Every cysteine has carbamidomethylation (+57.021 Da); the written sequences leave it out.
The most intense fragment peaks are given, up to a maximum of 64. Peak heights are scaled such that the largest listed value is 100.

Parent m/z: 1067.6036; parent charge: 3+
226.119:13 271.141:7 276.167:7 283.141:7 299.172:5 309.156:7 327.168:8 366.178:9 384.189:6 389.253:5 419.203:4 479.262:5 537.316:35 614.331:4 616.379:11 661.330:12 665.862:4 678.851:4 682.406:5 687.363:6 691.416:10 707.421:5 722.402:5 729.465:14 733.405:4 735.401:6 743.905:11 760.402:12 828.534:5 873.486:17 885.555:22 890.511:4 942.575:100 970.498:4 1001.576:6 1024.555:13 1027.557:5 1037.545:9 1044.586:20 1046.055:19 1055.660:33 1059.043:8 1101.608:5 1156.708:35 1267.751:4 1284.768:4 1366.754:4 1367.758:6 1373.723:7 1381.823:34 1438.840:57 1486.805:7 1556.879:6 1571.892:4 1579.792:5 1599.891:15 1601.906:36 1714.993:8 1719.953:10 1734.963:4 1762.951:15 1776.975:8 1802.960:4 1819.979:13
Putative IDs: {"FDRIEVLK[+43.0058]GSGQLLYGPQTIGGVINLITR": 0.90}
Chemical formula: C144H238N40O42; Precursor mass error: +5.4 ppm; Explained intensity: 77%; Cleavages seen: 21 of 28; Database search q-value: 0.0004; From protein: Putative Iron(III) dicitrate transport protein FecA (NITINOP_1884, A0A0S4KUJ1); Neutral mass: 3199.789 Da; Order not shown by the fragments: F1-R3, I4-E5, S10-Q12, N25-L26, T28-R29
Ions assigned:
ion	m/z
y2	276.167
y3	389.253
y5	616.379
y6	729.465
y7	828.534
y8	885.555
y9	942.575
y10	1055.660
y11	1156.708
y12	1284.768
y13	1381.823
y13^2	691.416
y14	1438.840
y15	1601.906
y16	1714.993
b3	419.203
b5	661.330
b6	760.402
b7	873.486
b8	1044.586
b9	1101.608
b12	1373.723
b12^2	687.363
b13	1486.805
b13^2	743.905
b14	1599.891
b15	1762.951
b16	1819.979
y12-NH3	1267.751
y13-H2O^2	682.406
b8-NH3	1027.557
b11-H2O^2	614.331
b12-NH3^2	678.851
b16-NH3	1802.960
a14	1571.892
a15	1734.963
int(PQ)	226.119
int(GPQ)	283.141
int(GQL)	299.172
int(PQT-H2O)	309.156
int(PQT)	327.168
int(GPQT)	384.189

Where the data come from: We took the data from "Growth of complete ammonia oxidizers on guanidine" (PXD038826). Sample: Candidatus Nitrospira inopinata. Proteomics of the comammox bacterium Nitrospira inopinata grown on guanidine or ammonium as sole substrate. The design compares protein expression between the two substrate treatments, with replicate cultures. For digestion, trypsin was used. Fragmentation by HCD; spectra measured on Q Exactive HF.